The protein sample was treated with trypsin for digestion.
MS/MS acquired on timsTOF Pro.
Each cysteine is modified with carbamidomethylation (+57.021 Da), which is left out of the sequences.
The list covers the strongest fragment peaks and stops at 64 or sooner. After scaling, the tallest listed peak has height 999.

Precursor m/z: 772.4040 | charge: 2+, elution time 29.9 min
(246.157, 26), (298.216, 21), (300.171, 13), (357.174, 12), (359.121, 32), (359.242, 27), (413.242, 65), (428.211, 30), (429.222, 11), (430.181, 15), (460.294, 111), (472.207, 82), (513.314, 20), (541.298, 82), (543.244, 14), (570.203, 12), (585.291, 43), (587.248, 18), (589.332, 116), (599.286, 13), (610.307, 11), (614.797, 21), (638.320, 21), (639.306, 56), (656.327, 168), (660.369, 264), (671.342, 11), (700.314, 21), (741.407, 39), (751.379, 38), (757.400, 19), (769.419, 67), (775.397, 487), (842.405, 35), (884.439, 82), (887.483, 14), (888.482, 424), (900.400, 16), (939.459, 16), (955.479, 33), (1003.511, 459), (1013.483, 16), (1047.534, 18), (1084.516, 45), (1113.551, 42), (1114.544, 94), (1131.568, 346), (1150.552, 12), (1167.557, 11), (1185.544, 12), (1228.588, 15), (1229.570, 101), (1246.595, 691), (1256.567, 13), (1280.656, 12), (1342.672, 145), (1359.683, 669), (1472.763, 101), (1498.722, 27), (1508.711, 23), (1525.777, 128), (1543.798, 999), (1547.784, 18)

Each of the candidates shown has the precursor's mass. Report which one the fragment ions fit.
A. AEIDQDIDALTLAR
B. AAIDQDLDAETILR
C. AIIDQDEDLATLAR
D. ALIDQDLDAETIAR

D. b and y ions matched: 7 for A, 2 for B, 17 for C and 20 for D.

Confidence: 99%
Peaks accounted for:
- y2, 246.157
- b3, 298.216
- DQD internal, 359.121
- y3, 359.242
- b4, 413.242
- y4, 460.294
- IDQD internal, 472.207
- b5, 541.298
- y5, 589.332
- y11-H2O^2, 614.797
- b6-H2O, 638.320
- b6-NH3, 639.306
- b6, 656.327
- y6, 660.369
- y12-H2O^2, 671.342
- b7, 769.419
- y7, 775.397
- b8, 884.439
- y8, 888.482
- b9, 955.479
- y9, 1003.511
- b10, 1084.516
- y10-H2O, 1113.551
- y10-NH3, 1114.544
- y10, 1131.568
- b11-H2O, 1167.557
- y11-H2O, 1228.588
- y11-NH3, 1229.570
- y11, 1246.595
- b12-H2O, 1280.656
- y12, 1359.683
- y13, 1472.763
- p, 1543.798